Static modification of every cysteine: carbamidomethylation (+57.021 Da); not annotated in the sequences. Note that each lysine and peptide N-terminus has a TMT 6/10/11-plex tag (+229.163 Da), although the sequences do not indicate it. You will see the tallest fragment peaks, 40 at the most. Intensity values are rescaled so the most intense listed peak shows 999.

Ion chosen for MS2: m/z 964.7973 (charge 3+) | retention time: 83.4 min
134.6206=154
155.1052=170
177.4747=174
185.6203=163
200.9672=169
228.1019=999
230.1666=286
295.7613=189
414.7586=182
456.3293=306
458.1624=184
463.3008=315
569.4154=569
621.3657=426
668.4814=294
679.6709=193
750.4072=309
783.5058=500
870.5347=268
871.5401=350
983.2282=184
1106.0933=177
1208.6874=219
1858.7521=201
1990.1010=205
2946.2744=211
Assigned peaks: 463.3008 is y2, 621.3657 is y4, 750.4072 is y5, 456.3293 is b2, 569.4154 is b3, 668.4814 is b4, 783.5058 is b5, 870.5347 is b6, 458.1624 is int(PGMGD), 230.1666 is whole tag
Shortlist:
#1 ILLVDSPGMGDGEDEQQEEGTSK, 0.90
Modified residues: only the fixed ones
Error: -14.2 ppm
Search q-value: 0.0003
Protein: General transcription factor 3C polypeptide 4 (Gtf3c4, Q8BMQ2)

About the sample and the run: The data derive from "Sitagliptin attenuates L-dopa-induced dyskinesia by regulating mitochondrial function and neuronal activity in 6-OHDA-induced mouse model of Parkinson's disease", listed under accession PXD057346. Sample source (organism): Mus musculus. Sample details: run type: fraction series; material: striatum; mixed conditions: vehicle + L-dopa and sitagliptin + L-dopa; fraction: fraction 09. Digestion was done with trypsin. MS/MS on Orbitrap Exploris 240, fragmentation by HCD.